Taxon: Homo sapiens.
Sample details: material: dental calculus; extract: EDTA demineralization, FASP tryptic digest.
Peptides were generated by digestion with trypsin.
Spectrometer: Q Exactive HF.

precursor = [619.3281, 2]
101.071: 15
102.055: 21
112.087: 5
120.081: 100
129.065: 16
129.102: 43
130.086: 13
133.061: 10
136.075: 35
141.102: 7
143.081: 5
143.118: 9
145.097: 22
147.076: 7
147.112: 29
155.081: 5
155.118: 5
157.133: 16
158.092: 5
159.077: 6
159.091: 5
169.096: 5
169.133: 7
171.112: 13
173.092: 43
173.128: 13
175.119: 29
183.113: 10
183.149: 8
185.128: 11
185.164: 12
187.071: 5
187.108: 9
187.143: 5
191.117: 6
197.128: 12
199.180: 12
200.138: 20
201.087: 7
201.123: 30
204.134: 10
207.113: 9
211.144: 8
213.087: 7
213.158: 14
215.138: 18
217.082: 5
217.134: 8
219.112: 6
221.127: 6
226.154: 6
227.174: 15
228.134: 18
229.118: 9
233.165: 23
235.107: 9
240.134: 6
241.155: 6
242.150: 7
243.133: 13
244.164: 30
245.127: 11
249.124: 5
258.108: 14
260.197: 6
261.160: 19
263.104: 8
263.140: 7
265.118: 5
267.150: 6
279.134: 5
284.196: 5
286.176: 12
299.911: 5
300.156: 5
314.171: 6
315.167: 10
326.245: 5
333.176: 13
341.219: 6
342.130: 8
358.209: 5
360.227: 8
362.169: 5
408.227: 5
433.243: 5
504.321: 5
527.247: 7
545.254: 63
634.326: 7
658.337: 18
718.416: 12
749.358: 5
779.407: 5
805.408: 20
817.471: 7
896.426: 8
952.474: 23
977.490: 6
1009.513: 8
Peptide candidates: {"TAIFFLPDEGK": "99%"}
Mods: none; Mass error: +2.1 ppm; Source protein: Alpha-1-antitrypsin (SERPINA1, P01009); Residues: 273-283
Ion assignments: immonium E = 102.055, immonium F = 120.081, y1-H2O = 129.102, y1-NH3 = 130.086, a2 = 145.097, y1 = 147.112, b2-H2O = 155.081, b2 = 173.092, y2-NH3 = 187.108, y2 = 204.134, b3 = 286.176, y3-H2O = 315.167, y3 = 333.176, internal-PDE = 342.130, internal-FLP = 358.209, internal-IFF = 408.227, b4 = 433.243, y5-H2O = 527.247, y5 = 545.254, y6 = 658.337, y7 = 805.408, y8 = 952.474